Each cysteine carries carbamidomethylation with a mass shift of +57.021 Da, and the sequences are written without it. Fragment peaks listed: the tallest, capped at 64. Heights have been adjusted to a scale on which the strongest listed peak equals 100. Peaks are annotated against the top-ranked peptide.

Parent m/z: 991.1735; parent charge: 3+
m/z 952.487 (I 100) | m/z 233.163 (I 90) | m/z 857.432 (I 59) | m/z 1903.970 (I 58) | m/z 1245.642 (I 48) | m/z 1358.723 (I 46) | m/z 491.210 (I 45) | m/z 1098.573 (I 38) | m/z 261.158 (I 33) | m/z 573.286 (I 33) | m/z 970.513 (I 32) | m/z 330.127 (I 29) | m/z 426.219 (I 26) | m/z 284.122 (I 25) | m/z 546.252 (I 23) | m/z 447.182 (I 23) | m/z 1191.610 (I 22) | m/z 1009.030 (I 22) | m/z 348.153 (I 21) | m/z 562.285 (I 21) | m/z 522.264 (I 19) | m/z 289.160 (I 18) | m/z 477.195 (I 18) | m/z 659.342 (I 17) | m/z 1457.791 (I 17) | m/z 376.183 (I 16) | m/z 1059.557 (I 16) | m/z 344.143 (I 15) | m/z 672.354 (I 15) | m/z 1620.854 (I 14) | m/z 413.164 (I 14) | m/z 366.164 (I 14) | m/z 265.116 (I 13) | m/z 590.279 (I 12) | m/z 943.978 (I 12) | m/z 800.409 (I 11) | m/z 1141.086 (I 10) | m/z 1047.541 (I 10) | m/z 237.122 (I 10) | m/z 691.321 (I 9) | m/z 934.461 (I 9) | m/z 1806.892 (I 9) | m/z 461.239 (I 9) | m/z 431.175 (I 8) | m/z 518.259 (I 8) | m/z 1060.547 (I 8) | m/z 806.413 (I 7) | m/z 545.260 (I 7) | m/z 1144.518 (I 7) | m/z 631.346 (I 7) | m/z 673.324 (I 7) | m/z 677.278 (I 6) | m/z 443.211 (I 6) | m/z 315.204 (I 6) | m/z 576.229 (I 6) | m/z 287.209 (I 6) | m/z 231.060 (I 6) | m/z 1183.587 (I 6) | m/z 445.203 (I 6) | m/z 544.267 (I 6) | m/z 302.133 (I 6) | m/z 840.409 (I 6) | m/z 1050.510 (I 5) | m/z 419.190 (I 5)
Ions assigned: 289.160 -> y2 +NR | 426.219 -> y3 +H | 573.286 -> y4 +F | 672.354 -> y5 +V | 800.409 -> y6 +Q | 857.432 -> y7 +G | 970.513 -> y8 +L | 1098.573 -> y9 +Q | 1245.642 -> y10 +F | 1358.723 -> y11 +L | 1457.791 -> y12 +V | 1620.854 -> y13 +Y | 1903.970 -> y16 +PGE | 952.487 -> y16^2+ | 1009.030 -> y17^2+ +L | 1059.557 -> y18^2+ +T | 1141.086 -> y19^2+ +Y | 1191.610 -> y20^2+ +T | 261.158 -> b2 +FI | 376.183 -> b3 +D | 491.210 -> b4 +N(deam) | 590.279 -> b5 +V | 691.321 -> b6 +T | 840.409 -> y7-NH3 | 943.978 -> y16-NH3^2+ | 1050.510 -> b9-H2O | 233.163 -> a2 | 562.285 -> a5 | 231.060 -> internal-DN(deam) | 237.122 -> internal-TY-CO | 265.116 -> internal-TY | 284.122 -> internal-PGE | 330.127 -> internal-DN(deam)V | 344.143 -> internal-IDN(deam) | 348.153 -> internal-TYT-H2O | 366.164 -> internal-TYT | 431.175 -> internal-DN(deam)VT | 443.211 -> internal-IDN(deam)V | 447.182 -> internal-PGEY | 546.252 -> internal-PGEYV
Best hit: FIDN(deam)VTYTLPGEYVLFQLGQVFHNR
Chance of being right: 99%
Mods: deamidation on N4 | Formula: C140H203N33O39 | Monoisotopic mass: 2970.4916 Da | Precursor error: +2.4 ppm | Explained intensity: 83% | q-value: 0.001 | Order not fixed by the main ion series: F1-I2, P10-E12, N24-R25

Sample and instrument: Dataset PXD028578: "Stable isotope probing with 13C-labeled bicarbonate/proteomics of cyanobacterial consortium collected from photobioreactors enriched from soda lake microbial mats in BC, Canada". Origin (species): Phormidium sp. OSCR. Recorded for this sample: material: cell pellet; treatment: 13C-bicarbonate (2% 13C); setting: stirred photobioreactor, 16:8 h light:dark. Proteins were digested with trypsin. Spectra were acquired by HCD fragmentation; the instrument was Q Exactive.